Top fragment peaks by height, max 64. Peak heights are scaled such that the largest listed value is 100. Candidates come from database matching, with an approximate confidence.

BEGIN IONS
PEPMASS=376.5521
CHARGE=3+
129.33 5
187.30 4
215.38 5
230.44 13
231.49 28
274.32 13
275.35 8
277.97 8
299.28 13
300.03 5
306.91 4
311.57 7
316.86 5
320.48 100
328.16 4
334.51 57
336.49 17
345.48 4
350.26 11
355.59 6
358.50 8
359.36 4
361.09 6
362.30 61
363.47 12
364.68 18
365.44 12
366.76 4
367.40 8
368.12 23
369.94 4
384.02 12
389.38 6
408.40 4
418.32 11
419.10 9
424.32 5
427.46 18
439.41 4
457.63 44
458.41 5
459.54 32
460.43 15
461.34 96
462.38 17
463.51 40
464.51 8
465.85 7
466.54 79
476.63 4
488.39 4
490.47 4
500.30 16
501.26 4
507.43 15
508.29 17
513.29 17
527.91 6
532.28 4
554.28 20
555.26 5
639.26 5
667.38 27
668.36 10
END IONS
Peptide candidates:
  KAQEPIVSAGK (almost certain, 99%)
Formula: C49H86N14O16; Theoretical neutral mass: 1126.6346 Da; Error: -0.1 ppm; Share of listed intensity explained: 39%; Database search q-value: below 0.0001
Annotation: 231.49: y5++, 328.16: b3+, 334.51: b6++, 336.49: y7++, 362.30: y4+, 363.47: y4+ 13C, 384.02: b7++, 418.32: b8-H2O++, 427.46: b8++, 461.34: y5+, 462.38: y5+ 13C, 500.30: y10++, 554.28: b5+, 555.26: b5+ 13C, 667.38: b6+, 668.36: b6+ 13C

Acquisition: Sampled organism(s): Magallana gigas. Sample conditions: material: gill mitochondria; extract: phosphoprotein-enriched mitochondrial proteins. Cleaved with trypsin. Fragment m/z values are accurate only to about 0.5.